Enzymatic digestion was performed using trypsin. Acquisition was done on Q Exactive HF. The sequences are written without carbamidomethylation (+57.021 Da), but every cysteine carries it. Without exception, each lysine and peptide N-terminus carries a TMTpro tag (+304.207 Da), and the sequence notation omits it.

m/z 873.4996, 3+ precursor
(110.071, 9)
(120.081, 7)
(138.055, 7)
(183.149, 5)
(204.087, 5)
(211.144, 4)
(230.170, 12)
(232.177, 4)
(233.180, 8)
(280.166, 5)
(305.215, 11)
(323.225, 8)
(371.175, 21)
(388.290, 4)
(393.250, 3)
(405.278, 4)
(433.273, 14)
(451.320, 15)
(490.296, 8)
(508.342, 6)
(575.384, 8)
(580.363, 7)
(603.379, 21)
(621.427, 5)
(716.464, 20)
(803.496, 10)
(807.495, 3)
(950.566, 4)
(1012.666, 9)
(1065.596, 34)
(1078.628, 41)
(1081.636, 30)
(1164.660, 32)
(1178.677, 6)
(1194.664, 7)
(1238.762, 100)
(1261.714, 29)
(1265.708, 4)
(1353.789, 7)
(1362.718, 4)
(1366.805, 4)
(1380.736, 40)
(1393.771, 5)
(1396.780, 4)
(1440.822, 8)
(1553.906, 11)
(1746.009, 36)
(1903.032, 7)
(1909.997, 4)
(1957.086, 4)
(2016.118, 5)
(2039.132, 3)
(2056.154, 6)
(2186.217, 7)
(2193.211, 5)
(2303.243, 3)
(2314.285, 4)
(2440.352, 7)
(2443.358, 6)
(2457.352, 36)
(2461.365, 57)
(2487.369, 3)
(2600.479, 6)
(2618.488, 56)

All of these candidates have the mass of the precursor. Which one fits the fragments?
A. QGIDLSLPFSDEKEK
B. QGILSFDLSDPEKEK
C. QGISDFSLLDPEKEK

Option B.

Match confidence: 0.99
Assigned peaks: 451.320: y1, 580.363: y2, 1012.666: y3, 1238.762: y5, 1353.789: y6, 1440.822: y7, 1553.906: y8, 1903.032: y11, 2016.118: y12, 2186.217: y14, 433.273: b1, 490.296: b2, 603.379: b3, 716.464: b4, 803.496: b5, 950.566: b6, 1065.596: b7, 1178.677: b8, 1265.708: b9, 1380.736: b10, 2039.132: b13, 1362.718: b10-H2O, 405.278: a1, 575.384: a3, 2618.488: precursor, 120.081: immonium F, 305.215: whole tag